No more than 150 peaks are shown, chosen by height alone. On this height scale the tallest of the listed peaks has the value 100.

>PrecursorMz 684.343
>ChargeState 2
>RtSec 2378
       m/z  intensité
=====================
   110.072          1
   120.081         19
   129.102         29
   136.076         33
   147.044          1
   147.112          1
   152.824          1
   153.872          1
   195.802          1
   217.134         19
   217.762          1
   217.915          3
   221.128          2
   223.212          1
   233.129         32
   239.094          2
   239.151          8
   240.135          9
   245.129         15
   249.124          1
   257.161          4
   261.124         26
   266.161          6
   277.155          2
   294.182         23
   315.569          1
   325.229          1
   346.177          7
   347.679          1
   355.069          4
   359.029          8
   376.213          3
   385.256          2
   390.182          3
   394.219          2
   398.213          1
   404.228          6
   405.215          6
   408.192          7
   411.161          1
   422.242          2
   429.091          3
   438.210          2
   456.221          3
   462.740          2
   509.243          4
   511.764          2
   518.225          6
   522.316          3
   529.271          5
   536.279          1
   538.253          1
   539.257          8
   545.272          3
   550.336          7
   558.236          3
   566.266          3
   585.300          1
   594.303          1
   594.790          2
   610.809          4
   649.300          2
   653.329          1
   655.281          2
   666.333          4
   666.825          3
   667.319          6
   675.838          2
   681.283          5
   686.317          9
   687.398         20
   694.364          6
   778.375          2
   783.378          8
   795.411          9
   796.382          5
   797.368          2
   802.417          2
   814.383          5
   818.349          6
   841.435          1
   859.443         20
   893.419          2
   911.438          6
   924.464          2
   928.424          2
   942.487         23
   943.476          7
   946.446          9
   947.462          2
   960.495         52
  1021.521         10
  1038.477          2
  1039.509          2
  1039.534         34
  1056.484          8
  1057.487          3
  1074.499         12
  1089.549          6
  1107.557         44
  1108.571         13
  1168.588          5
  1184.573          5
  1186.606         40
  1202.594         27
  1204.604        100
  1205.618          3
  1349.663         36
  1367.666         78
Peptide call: YPFTGDHKQKF - 0.99
Modifications: none
Share of listed intensity explained: 64%
Backbone bonds with an ion: 10 of 10
Protein: ATP-citrate synthase (ACLY, P53396)
Protein's organism: Homo sapiens
Neutral mass: 1366.671 Da
Order taken from the database: none
What each peak is: 1204.604 -> y10; 960.495 -> y8; 1107.557 -> y9; 1186.606 -> y10-H2O; 136.076 -> imm. Y; 233.129 -> a2; 1202.594 -> b10; 261.124 -> b2; 294.182 -> y2; 942.487 -> y8-H2O; 859.443 -> y7; 687.398 -> y5; 217.134 -> internal PF-CO; 120.081 -> imm. F; 245.129 -> internal PF; 1074.499 -> b9; 946.446 -> b8; 1056.484 -> b9-H2O; 550.336 -> y4; 408.192 -> b3; 943.476 -> y8-NH3; 346.177 -> internal PFT; 404.228 -> y3-H2O; 1089.549 -> y9-H2O; 266.161 -> internal HK; 518.225 -> internal PFTGD; 405.215 -> y3-NH3; 818.349 -> b7; 1184.573 -> b10-H2O; 681.283 -> b6; 509.243 -> b4; 257.161 -> internal KQ; 566.266 -> b5; 545.272 -> y9-H2O++; 1057.487 -> b9-H2O isotope; 522.316 -> internal HKQK; 390.182 -> b3-H2O; 655.281 -> internal PFTGDH; 928.424 -> b8-H2O; 385.256 -> internal KQK; 675.838 -> precursor-NH3++; 422.242 -> y3; 394.219 -> internal HKQ; 438.210 -> internal GDHK; 221.128 -> internal FT-CO; 277.155 -> y2-NH3; 802.417 -> y6; 110.072 -> imm. H; 841.435 -> y7-H2O; 249.124 -> internal FT; 411.161 -> internal TGDH; 594.303 -> y10-NH3++

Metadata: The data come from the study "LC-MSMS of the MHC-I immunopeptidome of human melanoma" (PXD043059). Organism of origin: Homo sapiens. The samples were not digested with a protease. Measurements were performed with orbitrap as the instrument.